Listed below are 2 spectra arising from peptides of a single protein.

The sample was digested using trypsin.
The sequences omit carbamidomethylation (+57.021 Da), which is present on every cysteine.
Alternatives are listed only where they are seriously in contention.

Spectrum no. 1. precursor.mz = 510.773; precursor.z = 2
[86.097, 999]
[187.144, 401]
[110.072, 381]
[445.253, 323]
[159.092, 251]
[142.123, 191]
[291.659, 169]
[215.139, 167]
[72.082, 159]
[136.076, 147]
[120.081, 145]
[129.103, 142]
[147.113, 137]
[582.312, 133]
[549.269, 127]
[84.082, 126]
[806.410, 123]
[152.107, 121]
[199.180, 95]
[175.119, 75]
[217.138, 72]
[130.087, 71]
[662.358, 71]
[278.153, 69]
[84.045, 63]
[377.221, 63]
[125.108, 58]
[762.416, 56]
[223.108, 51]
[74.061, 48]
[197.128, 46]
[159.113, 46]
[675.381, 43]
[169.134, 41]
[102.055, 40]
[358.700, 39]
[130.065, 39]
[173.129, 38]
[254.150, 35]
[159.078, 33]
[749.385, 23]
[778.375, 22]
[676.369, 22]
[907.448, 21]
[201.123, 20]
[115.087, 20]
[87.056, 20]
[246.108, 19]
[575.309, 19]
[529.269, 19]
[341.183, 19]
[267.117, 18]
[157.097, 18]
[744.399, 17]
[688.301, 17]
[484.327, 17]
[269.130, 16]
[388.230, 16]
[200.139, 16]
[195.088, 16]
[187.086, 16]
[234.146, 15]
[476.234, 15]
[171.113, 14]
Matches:
  LTGSLGDVMK - 0.99
Annotated peaks:
mz,ion
72.082,imm(V)
74.061,imm(T)
84.082,imm(K-NH3)
86.097,imm(L/I)
129.103,y1-H2O
130.087,y1-NH3
147.113,y1
159.078,TG internal
171.113,LG internal
173.129,SL-CO internal
187.144,a2
197.128,b2-H2O
201.123,SL internal
215.139,b2
246.108,TGS internal
254.150,b3-H2O
278.153,y2
341.183,b4-H2O
377.221,y3
549.269,y5
662.358,y6
749.385,y7
806.410,y8
907.448,y9

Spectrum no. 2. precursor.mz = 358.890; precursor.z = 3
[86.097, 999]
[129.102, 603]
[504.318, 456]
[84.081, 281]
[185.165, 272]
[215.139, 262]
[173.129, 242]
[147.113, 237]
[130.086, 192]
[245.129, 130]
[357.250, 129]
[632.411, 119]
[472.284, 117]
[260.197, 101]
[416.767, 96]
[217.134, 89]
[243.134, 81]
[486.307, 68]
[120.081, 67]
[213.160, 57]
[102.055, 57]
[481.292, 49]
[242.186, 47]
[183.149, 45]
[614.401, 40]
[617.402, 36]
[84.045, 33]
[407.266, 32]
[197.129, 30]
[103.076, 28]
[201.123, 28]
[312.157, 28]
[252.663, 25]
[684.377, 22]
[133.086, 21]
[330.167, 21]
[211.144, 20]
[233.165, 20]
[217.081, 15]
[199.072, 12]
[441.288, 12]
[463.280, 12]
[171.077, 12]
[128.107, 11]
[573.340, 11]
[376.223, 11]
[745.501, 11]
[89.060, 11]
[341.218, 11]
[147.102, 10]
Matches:
  LESIKPFLK - 0.99
Annotated peaks:
mz,ion
84.045,imm(E-H2O)
84.081,imm(K-NH3)
86.097,imm(L/I)
102.055,imm(E)
120.081,imm(F)
129.102,y1-H2O
130.086,y1-NH3
147.113,y1
173.129,SI-CO internal
199.072,ES-H2O internal
201.123,SI internal
215.139,a2
217.081,ES internal
217.134,PF-CO internal
242.186,y2-H2O
243.134,b2
245.129,PF internal
252.663,y4^2
260.197,y2
312.157,b3-H2O
330.167,b3
407.266,y3
416.767,y7^2
472.284,y8-H2O^2
481.292,y8^2
486.307,y4-H2O
504.318,y4
632.411,y5
745.501,y6

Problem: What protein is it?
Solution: Lon protease (lon, P55995, Helicobacter pylori).

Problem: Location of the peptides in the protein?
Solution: LESIKPFLK (256-264), LTGSLGDVMK (670-679).

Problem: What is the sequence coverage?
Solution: Together they cover 19 out of 835 residues (2%).